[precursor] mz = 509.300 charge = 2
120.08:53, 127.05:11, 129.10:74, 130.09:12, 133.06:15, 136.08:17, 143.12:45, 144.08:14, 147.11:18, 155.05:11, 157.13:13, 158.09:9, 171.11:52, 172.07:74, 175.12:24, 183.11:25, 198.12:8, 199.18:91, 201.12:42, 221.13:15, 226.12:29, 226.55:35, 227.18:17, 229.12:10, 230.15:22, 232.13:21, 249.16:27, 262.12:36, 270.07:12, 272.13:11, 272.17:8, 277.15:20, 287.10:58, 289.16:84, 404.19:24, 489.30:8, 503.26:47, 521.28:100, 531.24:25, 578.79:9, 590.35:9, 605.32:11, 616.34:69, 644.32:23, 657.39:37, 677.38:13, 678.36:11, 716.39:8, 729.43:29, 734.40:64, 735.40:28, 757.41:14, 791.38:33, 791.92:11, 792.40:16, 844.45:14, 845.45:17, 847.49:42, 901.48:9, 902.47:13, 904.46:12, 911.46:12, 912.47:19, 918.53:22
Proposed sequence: VALGSTAGTIK, very high
Modifications: none
Chemical formula: C44H80N12O15
Matched intensity: 21%
Source protein: Pyruvate synthase subunit PorA (Ferpe_1201, H9UCP6)
Protein positions: 267-277
Species: Fervidobacterium pennivorans
Neutral mass: 1016.585 Da
Residues the ladder does not order: A7-I10
Fragment ions:
- y1-H2O, 129.10
- y1-NH3, 130.09
- a2, 143.12
- y1, 147.11
- b2, 171.11
- y5, 489.30
- y6, 590.35
- y7, 677.38
- y8-H2O, 716.39
- y8, 734.40
- y9, 847.49
- y10, 918.53

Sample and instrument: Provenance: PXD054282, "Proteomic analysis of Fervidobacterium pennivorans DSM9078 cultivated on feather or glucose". The material is from Fervidobacterium pennivorans DSM 9078. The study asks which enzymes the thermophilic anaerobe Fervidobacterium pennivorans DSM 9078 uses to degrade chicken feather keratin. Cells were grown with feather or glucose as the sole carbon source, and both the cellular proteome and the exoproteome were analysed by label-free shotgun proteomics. Protease for the digest: trypsin. Instrument = Orbitrap Exploris 480.